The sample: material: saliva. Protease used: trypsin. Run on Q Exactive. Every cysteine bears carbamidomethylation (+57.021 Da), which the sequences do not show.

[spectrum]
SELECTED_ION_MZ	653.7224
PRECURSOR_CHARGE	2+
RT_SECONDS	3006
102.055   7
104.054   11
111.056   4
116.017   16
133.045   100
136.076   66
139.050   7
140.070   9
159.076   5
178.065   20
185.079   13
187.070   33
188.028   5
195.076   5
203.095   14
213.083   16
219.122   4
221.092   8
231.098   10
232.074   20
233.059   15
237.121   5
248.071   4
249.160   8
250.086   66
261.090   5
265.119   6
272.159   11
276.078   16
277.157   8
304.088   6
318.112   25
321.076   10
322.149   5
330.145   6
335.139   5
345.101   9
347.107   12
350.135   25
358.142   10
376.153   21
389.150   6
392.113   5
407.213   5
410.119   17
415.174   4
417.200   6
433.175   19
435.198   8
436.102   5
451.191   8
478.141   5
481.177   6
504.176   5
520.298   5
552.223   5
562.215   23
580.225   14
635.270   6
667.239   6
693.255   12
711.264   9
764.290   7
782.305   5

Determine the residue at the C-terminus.
Residue: alanine (A).

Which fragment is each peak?
y2: 250.086
Imm-Y: 136.076
internal YGE: 350.135
internal GEM: 318.112
b5-H2O: 562.215
b3-H2O: 376.153
y2-H2O: 232.074
b4-H2O: 433.175
y3: 410.119
b5: 580.225
b6-H2O: 693.255
Imm-M: 104.054
b2: 231.098
b6: 711.264
b7-H2O: 764.290
a1: 102.055
internal GEMA: 389.150
internal YGEM: 481.177
b7: 782.305
internal MADC: 478.141

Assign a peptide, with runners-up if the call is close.
ETYGEMADCCA
Probability correct: 99%

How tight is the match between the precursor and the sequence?
Computed m/z 653.7229, giving -0.7 ppm error.

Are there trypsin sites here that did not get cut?
There are none.

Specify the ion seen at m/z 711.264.
The ion at m/z 711.264 is b6, corresponding to the first 6 residues (ETYGEM), charge 1+.